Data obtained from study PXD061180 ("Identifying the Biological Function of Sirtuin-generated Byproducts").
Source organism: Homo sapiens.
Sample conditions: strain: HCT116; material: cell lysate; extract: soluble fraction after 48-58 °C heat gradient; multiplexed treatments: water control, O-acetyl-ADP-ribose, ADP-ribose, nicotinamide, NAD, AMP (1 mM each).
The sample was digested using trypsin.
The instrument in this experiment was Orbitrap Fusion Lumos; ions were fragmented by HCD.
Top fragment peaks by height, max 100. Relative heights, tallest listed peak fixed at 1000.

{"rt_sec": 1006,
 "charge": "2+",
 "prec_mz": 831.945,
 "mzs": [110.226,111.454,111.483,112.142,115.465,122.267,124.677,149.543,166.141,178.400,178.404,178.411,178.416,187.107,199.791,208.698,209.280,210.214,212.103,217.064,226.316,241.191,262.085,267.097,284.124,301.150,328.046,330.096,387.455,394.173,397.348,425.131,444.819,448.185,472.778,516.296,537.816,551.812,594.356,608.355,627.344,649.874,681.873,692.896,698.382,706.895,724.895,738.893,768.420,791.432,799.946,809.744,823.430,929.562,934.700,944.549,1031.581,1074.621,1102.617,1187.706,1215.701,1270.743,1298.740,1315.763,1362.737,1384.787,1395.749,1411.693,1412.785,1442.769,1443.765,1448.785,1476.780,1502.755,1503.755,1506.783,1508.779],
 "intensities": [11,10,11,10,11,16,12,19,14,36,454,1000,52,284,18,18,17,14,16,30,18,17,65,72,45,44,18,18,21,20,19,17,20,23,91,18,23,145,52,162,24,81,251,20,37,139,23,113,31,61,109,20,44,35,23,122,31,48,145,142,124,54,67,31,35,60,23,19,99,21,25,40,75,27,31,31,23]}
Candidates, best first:
* (tmtpro)-RPISADSAIM(ox)NPA - 0.99
Modified residues: a TMTpro tag on the N-terminus and oxidation on M10 | Matched intensity: 43% | Bonds covered: 6 of 12 | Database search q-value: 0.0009 | Source protein: Clathrin heavy chain 1 (CLTC, Q00610) | Protein positions: 64-76 | Protein's organism: Homo sapiens | Measured neutral mass: 1661.875 Da | Termini: one end was not made by the enzyme | Order not fixed by the main ion series: R1-D6, P12-A13
Fragment ions: 187.107 [y2], 284.124 [y3-NH3], 301.150 [y3], 448.185 [y4], 472.778 [b6 2+], 516.296 [b7 2+], 551.812 [b8 2+], 608.355 [b9 2+], 681.873 [b10 2+], 738.893 [b11 2+], 799.946 [precursor-CH4SO 2+], 823.430 [precursor-NH3 2+], 944.549 [b6], 1031.581 [b7], 1074.621 [a8], 1102.617 [b8], 1187.706 [a9], 1215.701 [b9], 1298.740 [b10-CH4SO], 1362.737 [b10], 1412.785 [b11-CH4SO], 1448.785 [a11], 1476.780 [b11]